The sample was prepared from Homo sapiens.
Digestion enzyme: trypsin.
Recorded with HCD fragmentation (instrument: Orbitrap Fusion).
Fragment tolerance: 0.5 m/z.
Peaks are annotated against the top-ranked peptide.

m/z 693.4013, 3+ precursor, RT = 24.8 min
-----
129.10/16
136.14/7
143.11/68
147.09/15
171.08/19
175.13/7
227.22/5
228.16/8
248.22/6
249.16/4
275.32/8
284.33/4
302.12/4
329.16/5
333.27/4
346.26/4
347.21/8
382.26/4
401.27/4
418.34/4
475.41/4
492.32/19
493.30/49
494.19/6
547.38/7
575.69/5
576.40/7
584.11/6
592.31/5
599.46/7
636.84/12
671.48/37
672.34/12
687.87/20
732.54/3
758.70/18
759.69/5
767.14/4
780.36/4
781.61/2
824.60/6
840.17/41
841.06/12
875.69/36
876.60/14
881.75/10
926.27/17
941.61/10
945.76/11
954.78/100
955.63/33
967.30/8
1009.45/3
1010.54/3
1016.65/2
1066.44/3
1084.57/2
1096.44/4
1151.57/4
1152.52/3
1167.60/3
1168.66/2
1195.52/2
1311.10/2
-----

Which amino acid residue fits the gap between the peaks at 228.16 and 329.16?
The gap amounts to 101.00; the matching residue is threonine (T) at residue mass 101.05.

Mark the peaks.
147.09,y1
275.32,y2
599.46,y6
547.38,y10 2+
758.70,y14 2+
840.17,y15 2+
875.69,y16 2+
926.27,y17 2+
954.78,y18 2+
636.84,y18 3+
171.08,b2
228.16,b3
329.16,b4
493.30,b10 2+
129.10,y1-H2O
945.76,y18-H2O 2+
382.26,b5-H2O
143.11,a2
136.14,imm Y

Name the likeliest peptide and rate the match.
GIGTAYEGHVRIPKPAGVKK [almost certain, 99%]

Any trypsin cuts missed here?
Number missed: 2, directly after R11 and K19.

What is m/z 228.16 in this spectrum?
m/z 228.16: b3, the first 3 residues (GIG), charge 1+.